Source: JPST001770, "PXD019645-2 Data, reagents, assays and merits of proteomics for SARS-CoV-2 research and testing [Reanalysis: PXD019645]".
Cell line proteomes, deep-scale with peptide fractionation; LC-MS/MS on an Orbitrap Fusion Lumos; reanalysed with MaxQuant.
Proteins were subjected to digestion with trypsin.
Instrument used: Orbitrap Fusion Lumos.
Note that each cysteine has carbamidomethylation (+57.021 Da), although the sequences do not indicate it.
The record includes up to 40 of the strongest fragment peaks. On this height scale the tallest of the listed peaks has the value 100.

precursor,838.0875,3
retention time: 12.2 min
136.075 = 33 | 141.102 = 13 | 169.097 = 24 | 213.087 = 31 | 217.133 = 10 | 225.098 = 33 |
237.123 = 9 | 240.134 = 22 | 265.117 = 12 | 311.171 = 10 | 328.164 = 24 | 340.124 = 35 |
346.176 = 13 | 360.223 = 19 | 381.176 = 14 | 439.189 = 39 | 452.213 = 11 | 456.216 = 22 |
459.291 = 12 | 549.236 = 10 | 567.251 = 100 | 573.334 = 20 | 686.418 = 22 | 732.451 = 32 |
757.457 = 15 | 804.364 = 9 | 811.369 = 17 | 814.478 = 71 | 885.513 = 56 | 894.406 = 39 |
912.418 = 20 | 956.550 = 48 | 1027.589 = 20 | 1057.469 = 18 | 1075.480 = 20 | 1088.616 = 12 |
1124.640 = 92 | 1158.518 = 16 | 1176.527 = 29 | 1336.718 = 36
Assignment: SHDVQPFTYTPDPAAAGALNVNVK (99%)
Mods: none
Calculated monoisotopic mass: 2511.2394 Da
Precursor mass error: +0.5 ppm
Measured neutral mass: 2511.241 Da
Order not fixed by the main ion series: S1-H2, P6-F7, P11-D12, N22-K24
Labelled peaks: imm(Y) at 136.075, PA-28 internal at 141.102, PA internal at 169.097, PD internal at 213.087, b2 at 225.098, TY-28 internal at 237.123, PAA internal at 240.134, TY internal at 265.117, PAAA internal at 311.171, PFT-18 internal at 328.164, b3 at 340.124, PFT internal at 346.176, y3 at 360.223, PDPA internal at 381.176, b4 at 439.189, PDPAA internal at 452.213, y4 at 459.291, b5-18 at 549.236, b5 at 567.251, y5 at 573.334, y6 at 686.418, y7 at 757.457, b7 at 811.369, y8 at 814.478, y9 at 885.513, b8-18 at 894.406, b8 at 912.418, y10 at 956.550, y11 at 1027.589, b9-18 at 1057.469, b9 at 1075.480, y12 at 1124.640, b10-18 at 1158.518, b10 at 1176.527, y14 at 1336.718